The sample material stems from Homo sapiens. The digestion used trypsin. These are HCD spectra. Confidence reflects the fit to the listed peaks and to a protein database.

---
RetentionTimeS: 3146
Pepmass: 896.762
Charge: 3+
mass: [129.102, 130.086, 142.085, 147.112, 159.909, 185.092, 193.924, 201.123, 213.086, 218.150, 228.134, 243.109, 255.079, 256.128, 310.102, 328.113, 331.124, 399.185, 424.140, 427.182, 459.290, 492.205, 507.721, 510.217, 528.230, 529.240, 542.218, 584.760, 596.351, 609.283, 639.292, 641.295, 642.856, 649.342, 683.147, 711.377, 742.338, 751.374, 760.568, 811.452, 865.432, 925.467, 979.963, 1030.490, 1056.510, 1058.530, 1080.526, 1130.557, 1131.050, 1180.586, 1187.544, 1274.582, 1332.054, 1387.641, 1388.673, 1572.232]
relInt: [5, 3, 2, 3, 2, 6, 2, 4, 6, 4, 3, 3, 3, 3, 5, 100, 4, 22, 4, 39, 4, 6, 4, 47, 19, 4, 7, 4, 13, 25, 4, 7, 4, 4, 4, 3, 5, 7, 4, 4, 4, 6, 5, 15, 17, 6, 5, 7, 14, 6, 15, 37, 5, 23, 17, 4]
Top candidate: (ac)-DGDVTVTNDGATILSMMDVDHQIAK
Est. probability: 90%
Close rivals: none close
Molecular formula: C111H182N30O43S2
Matched intensity: 28%
Protein match: T-complex protein 1 subunit epsilon (CCT5, P48643)
Precursor neutral mass: 2687.264 Da
Order not fixed by the main ion series: D1-V4, T5-V6, N8-D9, G10-L14, D18-V19, Q22-I23
Assigned peaks: y1 147.112; y2 218.150; y4 459.290; y5 596.351; y6 711.377; y8 925.467; y9 1056.510; y10 1187.544; y11 1274.582; y16++ 865.432; y18++ 979.963; y19++ 1030.490; y21++ 1130.557; y1-H2O 129.102; y1-NH3 130.086; y2-NH3 201.123; internal-TND 331.124; y21++ isotope 1131.050